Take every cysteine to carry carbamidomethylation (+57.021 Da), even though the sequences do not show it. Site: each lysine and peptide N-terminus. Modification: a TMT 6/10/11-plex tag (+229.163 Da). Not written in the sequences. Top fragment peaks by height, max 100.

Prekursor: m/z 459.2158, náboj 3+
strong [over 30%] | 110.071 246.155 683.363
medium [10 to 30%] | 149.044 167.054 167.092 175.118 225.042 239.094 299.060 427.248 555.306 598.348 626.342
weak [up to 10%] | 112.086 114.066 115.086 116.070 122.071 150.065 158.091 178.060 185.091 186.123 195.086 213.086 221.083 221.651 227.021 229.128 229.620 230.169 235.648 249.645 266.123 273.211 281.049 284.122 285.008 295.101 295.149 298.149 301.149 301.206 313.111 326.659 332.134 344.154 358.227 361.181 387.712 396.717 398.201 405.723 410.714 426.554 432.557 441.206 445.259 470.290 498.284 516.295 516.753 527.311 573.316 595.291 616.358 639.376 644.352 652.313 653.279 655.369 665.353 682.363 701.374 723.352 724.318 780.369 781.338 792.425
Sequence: AGS(ph)AGAGHPDAR
Certainty: 99%
Theoretical neutral mass: 1374.6244 Da | Error: +0.8 ppm | Protein match: C2 domain-containing protein (CHLRE_06g254850v5, A0A2K3DM86) | Organism: Chlamydomonas reinhardtii | Residues whose order the peaks leave open: S3-A4
Annotated peaks: 110.071 [Imm-H] | 112.086 [Imm-R-NH3] | 158.091 [y1-NH3+] | 167.092 [internal-GH-CO] | 175.118 [y1+] | 185.091 [internal-PD-CO] | 195.086 [internal-GH] | 213.086 [internal-PD] | 229.128 [y2-NH3+] | 229.620 [y4++] | 230.169 [cleaved tag] | 246.155 [y2+] | 266.123 [internal-AGH] | 273.211 [a1+] | 284.122 [internal-PDA] | 298.149 [y5++] | 301.206 [b1+] | 326.659 [y6++] | 344.154 [y3-NH3+] | 358.227 [b2+] | 361.181 [y3+] | 410.714 [b8-H3PO4++] | 426.554 [precursor-H3PO4+++] | 427.248 [b3-H3PO4+] | 441.206 [y4-NH3+] | 498.284 [b4-H3PO4+] | 516.753 [b10-H3PO4++] | 555.306 [b5-H3PO4+] | 595.291 [y5+] | 626.342 [b6-H3PO4+] | 652.313 [y6+] | 653.279 [b5+] | 683.363 [b7-H3PO4+] | 723.352 [y7+] | 724.318 [b6+] | 780.369 [y8+] | 781.338 [b7+]

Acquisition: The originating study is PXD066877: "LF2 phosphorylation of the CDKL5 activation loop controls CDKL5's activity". Sample species: Chlamydomonas reinhardtii. Sample conditions: method: TMT 6-plex, Q Exactive Plus. The protease here was trypsin. Fragmentation mode: HCD.